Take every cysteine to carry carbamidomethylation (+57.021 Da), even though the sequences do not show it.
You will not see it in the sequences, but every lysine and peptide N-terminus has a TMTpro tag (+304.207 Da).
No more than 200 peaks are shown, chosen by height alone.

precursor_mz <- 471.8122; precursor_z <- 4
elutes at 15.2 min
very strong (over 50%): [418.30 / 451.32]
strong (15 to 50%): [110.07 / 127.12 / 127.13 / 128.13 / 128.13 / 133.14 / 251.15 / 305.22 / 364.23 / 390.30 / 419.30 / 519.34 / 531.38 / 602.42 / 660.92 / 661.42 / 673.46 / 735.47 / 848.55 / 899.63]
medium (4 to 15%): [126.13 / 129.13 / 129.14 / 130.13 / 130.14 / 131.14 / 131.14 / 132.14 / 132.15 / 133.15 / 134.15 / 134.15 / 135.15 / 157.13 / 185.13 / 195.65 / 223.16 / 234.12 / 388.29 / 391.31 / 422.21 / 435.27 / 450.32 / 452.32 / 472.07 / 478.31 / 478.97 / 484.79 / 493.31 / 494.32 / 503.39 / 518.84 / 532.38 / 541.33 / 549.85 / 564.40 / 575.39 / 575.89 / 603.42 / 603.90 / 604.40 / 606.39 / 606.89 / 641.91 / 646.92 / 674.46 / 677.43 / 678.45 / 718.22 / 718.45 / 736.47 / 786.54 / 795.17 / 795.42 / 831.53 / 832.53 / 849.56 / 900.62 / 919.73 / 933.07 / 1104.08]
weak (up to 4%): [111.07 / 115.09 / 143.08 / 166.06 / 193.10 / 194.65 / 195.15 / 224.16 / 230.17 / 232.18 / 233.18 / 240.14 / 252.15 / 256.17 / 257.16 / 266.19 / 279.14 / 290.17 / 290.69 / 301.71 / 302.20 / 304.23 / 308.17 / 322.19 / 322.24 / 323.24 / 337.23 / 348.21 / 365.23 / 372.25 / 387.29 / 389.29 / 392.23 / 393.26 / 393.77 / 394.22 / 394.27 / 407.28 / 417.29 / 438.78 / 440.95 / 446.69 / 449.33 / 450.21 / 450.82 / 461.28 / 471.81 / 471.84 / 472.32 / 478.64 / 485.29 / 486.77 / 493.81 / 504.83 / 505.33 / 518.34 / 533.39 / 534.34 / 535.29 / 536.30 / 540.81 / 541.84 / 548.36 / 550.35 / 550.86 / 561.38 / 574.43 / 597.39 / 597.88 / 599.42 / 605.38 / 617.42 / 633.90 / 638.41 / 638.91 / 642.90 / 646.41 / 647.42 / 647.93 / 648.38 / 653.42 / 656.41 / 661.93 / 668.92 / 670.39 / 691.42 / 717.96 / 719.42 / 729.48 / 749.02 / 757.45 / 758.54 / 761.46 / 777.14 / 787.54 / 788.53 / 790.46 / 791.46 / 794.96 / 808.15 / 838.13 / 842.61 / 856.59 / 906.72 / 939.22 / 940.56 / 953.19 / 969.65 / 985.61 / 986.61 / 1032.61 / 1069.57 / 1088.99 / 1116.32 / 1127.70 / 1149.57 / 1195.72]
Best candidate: ILAAILHLGNLK [99%]
Modified residues: only the fixed ones | Molecular formula: C76[13C]14H156N18[15N]4O20 | Explained intensity: 77% | Cleavages seen: 11 of 11 | Source protein: Unconventional myosin-Id (MYO1D, O94832) | Protein's organism: Homo sapiens
Peak labels:
- y1, 451.32
- y2, 564.40
- y3, 678.45
- y4, 735.47
- y5, 848.55
- y6, 985.61
- y6^2+, 493.31
- y7^2+, 549.85
- y8^2+, 606.39
- y9^2+, 641.91
- y10^2+, 677.43
- b1, 418.30
- b2, 531.38
- b3, 602.42
- b4, 673.46
- b5, 786.54
- b6, 899.63
- b7^2+, 518.84
- b8^2+, 575.39
- b9^2+, 603.90
- b10^2+, 660.92
- y4-NH3, 718.45
- y5-NH3, 831.53
- y6-NH3^2+, 484.79
- y7-NH3^2+, 541.33
- y8-NH3^2+, 597.88
- y10-NH3^2+, 668.92
- a1, 390.30
- a2, 503.39
- a3, 574.43
- parent^4+, 471.81
- internal-AA-CO, 115.09
- internal-AA, 143.08
- internal-LA-CO, 157.13
- internal-LA, 185.13
- internal-LH-CO, 223.16
- internal-LH, 251.15
- internal-HLG, 308.17
- internal-ILH, 364.23
- internal-HLGN, 422.21
- internal-AILH, 435.27
- imm. H, 110.07
- intact tag, 305.22
- reporter, 126.13
- reporter, 127.12
- reporter, 127.13
- reporter, 128.13
- reporter, 128.13
- reporter, 129.13
- reporter, 129.14
- reporter, 130.13
- reporter, 130.14
- reporter, 131.14
- reporter, 131.14
- reporter, 132.14
- reporter, 132.15
- reporter, 133.14
- reporter, 133.15
- reporter, 134.15
- reporter, 134.15
- reporter, 135.15
- imm. H isotope, 111.07
- internal-LH isotope, 252.15
- internal-ILH isotope, 365.23
- a1 isotope, 391.31
- b1 isotope, 419.30
- y1 isotope, 452.32
- y6-NH3^2+ isotope, 485.29
- y6^2+ isotope, 493.81
- b2 isotope, 532.38
- y7-NH3^2+ isotope, 541.84
- y7^2+ isotope, 550.35
- b3 isotope, 603.42
- b9^2+ isotope, 604.40
- y8^2+ isotope, 606.89
- b10^2+ isotope, 661.42
- b4 isotope, 674.46
- y4 isotope, 736.47
- b5 isotope, 787.54
- y5-NH3 isotope, 832.53
- y5 isotope, 849.56
- b6 isotope, 900.62
- y6 isotope, 986.61

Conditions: Sample: Homo sapiens. Recorded for this sample: run type: fraction series; material: spinal cord tissue; extract: high-pH reversed-phase peptide fraction; fraction: 86. Digestion protease: trypsin. Spectra from Orbitrap Astral, fragmentation method HCD.